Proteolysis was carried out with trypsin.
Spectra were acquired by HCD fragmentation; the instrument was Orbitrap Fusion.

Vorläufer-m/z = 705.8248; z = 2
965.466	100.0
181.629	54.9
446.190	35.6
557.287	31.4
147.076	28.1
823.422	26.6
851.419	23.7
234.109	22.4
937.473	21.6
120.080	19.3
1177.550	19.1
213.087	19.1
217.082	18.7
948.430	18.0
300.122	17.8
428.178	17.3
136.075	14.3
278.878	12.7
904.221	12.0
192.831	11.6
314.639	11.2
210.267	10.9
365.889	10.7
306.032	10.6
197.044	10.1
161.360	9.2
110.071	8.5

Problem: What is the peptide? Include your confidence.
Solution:
1. RWVDFFNPDSQ, very strong

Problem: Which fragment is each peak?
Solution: 965.466 -> b7; 446.190 -> y4; 557.287 -> b4; 147.076 -> y1; 851.419 -> b6; 234.109 -> y2; 937.473 -> a7; 120.080 -> imm F; 1177.550 -> b9; 213.087 -> internal PD; 217.082 -> y2-NH3; 948.430 -> b7-NH3; 300.122 -> internal PDS; 428.178 -> y4-H2O

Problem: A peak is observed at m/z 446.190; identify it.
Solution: Ion y4 is the peak at m/z 446.190: the last 4 residues (PDSQ), charge 1+.

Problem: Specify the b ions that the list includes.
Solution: b4, b6, b7 and b9.

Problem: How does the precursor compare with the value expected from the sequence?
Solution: Since the calculated m/z is 705.8255, the error works out to -1.0 ppm.

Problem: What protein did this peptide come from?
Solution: Chlorophyll a-b binding protein, chloroplastic (AN1_LOCUS1714, A0A654EA44), residues 160 to 170; the same sequence is also encoded elsewhere (other genes: 3).